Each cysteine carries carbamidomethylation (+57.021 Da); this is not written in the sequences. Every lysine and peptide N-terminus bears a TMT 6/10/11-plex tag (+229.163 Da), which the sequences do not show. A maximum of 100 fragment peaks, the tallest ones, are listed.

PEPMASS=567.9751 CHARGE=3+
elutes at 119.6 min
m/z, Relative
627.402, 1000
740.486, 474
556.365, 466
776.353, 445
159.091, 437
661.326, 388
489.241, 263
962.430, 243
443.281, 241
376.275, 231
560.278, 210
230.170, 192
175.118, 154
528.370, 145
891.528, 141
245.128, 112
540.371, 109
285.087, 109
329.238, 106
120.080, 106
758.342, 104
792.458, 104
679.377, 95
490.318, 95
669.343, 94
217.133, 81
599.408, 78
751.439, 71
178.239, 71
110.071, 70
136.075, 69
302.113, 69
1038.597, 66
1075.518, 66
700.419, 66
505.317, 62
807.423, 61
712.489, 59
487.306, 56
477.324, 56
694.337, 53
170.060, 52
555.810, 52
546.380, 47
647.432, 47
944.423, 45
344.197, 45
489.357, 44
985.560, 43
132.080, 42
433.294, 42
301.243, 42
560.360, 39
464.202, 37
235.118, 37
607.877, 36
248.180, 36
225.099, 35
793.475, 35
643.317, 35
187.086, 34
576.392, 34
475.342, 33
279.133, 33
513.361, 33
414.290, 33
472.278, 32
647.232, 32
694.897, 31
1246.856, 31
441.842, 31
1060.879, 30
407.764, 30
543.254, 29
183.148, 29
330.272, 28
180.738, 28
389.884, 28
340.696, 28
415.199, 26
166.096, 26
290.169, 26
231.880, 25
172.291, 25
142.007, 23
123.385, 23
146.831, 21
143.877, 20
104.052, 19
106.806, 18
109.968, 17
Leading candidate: RLQIWDTAGQER [45%] / RLQLWDTAGQER [45%]
Explained peaks, assuming the first: 776.35 [y7] | 159.09 [immonium W] | 661.33 [y6] | 489.24 [y4] | 962.43 [y8] | 560.28 [y5] | 230.17 [tag ion] | 175.12 [y1] | 758.34 [y7-H2O] | 302.11 [int. WD] | 1075.52 [y9] | 944.42 [y8-H2O] | 643.32 [y6-H2O] | 543.25 [y5-NH3] | 415.20 [int. IWD]

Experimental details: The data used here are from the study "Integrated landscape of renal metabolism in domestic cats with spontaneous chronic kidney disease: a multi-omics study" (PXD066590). Biological source: Felis catus. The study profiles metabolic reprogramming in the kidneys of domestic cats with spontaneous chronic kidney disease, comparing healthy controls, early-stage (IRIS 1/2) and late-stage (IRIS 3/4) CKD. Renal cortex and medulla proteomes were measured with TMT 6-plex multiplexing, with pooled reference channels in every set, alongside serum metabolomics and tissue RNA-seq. Sample conditions: material: kidney medulla. enzyme=trypsin. Spectra from Orbitrap Fusion Lumos.